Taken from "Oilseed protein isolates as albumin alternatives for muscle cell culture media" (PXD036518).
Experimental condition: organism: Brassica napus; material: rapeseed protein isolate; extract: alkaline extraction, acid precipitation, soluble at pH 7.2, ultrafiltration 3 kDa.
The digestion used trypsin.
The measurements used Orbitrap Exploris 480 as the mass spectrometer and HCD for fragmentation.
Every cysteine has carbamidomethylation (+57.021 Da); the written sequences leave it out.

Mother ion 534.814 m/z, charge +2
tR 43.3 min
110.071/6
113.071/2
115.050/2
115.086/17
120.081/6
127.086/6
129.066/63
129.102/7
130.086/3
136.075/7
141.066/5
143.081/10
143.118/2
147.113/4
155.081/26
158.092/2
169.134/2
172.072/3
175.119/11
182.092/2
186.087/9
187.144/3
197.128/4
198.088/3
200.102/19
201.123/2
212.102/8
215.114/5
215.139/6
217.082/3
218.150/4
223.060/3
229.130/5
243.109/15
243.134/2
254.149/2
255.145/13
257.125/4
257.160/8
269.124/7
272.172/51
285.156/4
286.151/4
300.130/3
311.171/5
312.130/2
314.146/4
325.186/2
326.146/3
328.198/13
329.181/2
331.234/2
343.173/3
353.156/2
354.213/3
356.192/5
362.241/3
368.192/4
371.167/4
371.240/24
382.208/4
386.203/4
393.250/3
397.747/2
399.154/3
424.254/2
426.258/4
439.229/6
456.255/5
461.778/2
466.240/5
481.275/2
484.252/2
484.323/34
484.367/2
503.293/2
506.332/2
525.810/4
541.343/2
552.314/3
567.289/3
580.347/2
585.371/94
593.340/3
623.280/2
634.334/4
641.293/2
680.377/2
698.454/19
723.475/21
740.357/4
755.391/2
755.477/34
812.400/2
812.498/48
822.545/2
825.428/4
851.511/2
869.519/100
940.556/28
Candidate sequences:
#1 GAAGGGLTLVPR [99%]
Modified residues: none
Chemical formula: C46H81N15O14
Bond coverage: 10 of 11
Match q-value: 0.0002
Peptide ends: one end was not made by the enzyme
Fragment ions: 175.119 (y1) | 272.172 (y2) | 371.240 (y3) | 484.323 (y4) | 585.371 (y5) | 698.454 (y6) | 755.477 (y7) | 812.498 (y8) | 869.519 (y9) | 940.556 (y10) | 129.066 (b2) | 200.102 (b3) | 257.125 (b4) | 314.146 (b5) | 371.167 (b6) | 484.252 (b7) | 158.092 (y1-NH3) | 255.145 (y2-NH3) | 354.213 (y3-NH3) | 397.747 (y8-H2O++) | 851.511 (y9-H2O) | 426.258 (y9-H2O++) | 461.778 (y10-H2O++) | 182.092 (b3-H2O) | 353.156 (b6-H2O) | 466.240 (b7-H2O) | 567.289 (b8-H2O) | 680.377 (b9-H2O) | 229.130 (a4) | 286.151 (a5) | 343.173 (a6) | 456.255 (a7) | 525.810 (precursor-H2O++) | 115.050 (int GG) | 115.086 (int AA-CO) | 143.081 (int AA) | 169.134 (int VP-CO) | 172.072 (int GGG) | 186.087 (int AGG) | 187.144 (int LT-CO) | 197.128 (int VP) | 215.139 (int LT) | 243.109 (int AGGG) | 285.156 (int GGGL) | 329.181 (int GGLT)